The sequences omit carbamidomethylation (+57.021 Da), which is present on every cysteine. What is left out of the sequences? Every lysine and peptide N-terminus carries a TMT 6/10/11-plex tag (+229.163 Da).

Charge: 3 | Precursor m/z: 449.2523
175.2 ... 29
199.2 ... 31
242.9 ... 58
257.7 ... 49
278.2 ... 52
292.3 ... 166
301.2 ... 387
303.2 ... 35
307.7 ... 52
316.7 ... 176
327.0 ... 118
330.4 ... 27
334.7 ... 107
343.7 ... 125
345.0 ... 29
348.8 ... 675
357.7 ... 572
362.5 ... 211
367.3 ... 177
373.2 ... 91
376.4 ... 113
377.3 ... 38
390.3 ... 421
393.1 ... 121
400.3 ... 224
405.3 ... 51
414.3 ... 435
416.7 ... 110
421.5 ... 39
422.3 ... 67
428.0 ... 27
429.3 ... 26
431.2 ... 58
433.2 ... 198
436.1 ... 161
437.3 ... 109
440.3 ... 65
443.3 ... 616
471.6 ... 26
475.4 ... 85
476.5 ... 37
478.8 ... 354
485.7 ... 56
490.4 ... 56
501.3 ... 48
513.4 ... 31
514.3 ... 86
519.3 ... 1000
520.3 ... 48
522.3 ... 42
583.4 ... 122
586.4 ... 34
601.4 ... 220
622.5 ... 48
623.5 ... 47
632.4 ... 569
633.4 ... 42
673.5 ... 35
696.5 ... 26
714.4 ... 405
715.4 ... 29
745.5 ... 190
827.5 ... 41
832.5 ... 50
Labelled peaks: 175.2 is y1, 257.7 is b2²⁺, 301.2 is b3²⁺, 303.2 is y2, 316.7 is y5²⁺, 348.8 is b4-H2O²⁺, 357.7 is b4²⁺, 367.3 is b1, 373.2 is y6²⁺ or y3-NH3, 390.3 is y3, 414.3 is b5²⁺, 416.7 is y7²⁺, 443.3 is precursor-H2O³⁺, 478.8 is b6²⁺, 490.4 is y8²⁺, 501.3 is y4-H2O, 514.3 is b2, 519.3 is y4, 520.3 is y4 M+1, 583.4 is b3-H2O, 586.4 is b8²⁺, 601.4 is b3, 632.4 is y5, 633.4 is y5 M+1, 696.5 is b4-H2O, 714.4 is b4, 715.4 is b4 M+1, 745.5 is y6, 827.5 is b5, 832.5 is y7
Likeliest peptide: HFSLLESQR, probability 99%
Modifications: only the fixed ones
Precursor mass error: -0.2 ppm
Intensity explained: 73%
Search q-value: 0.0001
Measured neutral mass: 1344.735 Da

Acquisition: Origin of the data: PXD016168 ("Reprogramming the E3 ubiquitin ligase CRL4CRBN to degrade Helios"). This one is from Homo sapiens. Experimental condition: run type: fraction series; strain: Jurkat; material: cells; health: T-cell acute lymphoblastic leukemia cell line; time: 4 hours; tmt channels: vehicle (DMSO) x3, ALV1 1 µM, ALV2 1 µM; fraction: 21. Proteins were proteolysed with trypsin. Instrument: Orbitrap Fusion Lumos (fragmentation by CID). The fragment scans are low resolution (about ±0.5 m/z).